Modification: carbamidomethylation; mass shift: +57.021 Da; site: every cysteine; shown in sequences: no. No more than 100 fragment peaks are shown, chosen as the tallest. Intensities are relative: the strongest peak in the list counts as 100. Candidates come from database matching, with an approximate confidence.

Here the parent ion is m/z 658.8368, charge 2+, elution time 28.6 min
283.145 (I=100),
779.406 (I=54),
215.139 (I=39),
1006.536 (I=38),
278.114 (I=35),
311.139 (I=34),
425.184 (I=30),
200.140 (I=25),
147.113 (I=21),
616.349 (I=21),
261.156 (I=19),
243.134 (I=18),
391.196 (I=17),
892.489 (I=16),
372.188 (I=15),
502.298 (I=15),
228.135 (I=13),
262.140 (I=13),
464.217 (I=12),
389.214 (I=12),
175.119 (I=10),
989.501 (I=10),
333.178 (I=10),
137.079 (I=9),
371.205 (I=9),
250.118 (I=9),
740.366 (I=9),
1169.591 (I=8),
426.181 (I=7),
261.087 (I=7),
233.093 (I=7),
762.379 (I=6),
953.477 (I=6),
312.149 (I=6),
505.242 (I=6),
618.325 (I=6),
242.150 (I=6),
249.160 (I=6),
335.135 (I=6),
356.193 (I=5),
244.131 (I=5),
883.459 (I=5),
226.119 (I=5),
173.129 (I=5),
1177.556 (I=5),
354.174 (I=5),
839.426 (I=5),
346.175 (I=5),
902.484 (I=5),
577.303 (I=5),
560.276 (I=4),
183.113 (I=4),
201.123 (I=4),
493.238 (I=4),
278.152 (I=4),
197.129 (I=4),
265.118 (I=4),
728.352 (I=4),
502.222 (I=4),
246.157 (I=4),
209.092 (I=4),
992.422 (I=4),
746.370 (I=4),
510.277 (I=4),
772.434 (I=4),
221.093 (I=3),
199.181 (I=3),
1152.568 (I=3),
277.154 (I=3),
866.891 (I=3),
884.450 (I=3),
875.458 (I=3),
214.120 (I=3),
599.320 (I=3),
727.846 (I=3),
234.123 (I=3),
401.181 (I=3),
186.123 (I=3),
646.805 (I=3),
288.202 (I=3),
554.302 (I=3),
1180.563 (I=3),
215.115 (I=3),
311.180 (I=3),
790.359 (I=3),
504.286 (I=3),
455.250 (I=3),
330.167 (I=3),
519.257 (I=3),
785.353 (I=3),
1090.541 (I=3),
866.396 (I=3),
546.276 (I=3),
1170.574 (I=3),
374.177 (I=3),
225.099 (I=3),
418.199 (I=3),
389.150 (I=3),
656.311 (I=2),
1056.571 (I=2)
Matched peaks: y1 +K = 147.113 | y2 +N = 261.156 | y3 +Q = 389.214 | y4 +L = 502.298 | y5 +N = 616.349 | y6 +Y = 779.406 | y7 +I = 892.489 | y8 +N = 1006.536 | y9 +Y = 1169.591 | b2 +FY = 311.139 | b3 +N = 425.184 | b9 = 1170.574 | y2-NH3 = 244.131 | y3-H2O = 371.205 | y3-NH3 = 372.188 | y5-NH3 = 599.320 | y6-NH3 = 762.379 | y7-NH3 = 875.458 | y8-NH3 = 989.501 | a2 = 283.145 | int(NI-CO) = 200.140 | int(NI) = 228.135 | int(LQ) = 242.150 | int(IY-CO) = 249.160 | int(YN-CO) = 250.118 | int(IY) = 277.154 | int(YN) = 278.114 | int(NLQ) = 356.193 | int(YNI) = 391.196 | int(IYNL) = 504.286 | int(NIYN) = 505.242 | int(YNLQ) = 519.257
Proposed peptide: FYNIYNLQNK
How sure: very strong, 99%
Modified residues: none
Formula: C62H89N15O17
Precursor mass error: +2.2 ppm
Measured neutral mass: 1315.659 Da
Likely also present: LEYNYNSHNVYIMADK [z=3] - b2 = 243.134 | y2 = 262.140 | y3 = 333.178 | y4 = 464.217 | y5 = 577.303 | y6 = 740.366 | y8 = 953.477 | y9 = 1090.541

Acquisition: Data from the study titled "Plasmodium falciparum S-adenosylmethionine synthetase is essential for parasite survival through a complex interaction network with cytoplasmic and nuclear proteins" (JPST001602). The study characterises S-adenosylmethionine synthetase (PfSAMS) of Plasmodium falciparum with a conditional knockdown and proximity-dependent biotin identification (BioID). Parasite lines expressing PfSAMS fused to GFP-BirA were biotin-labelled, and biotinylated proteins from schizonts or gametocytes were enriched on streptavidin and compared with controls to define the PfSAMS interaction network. Sample details: organism: Plasmodium falciparum; strain: NF54; extract: streptavidin pull-down of biotinylated proteins; method: nanoLC-MS/MS Orbitrap Exploris 480 DDA positive mode. Enzyme: trypsin. Fragmentation used: HCD.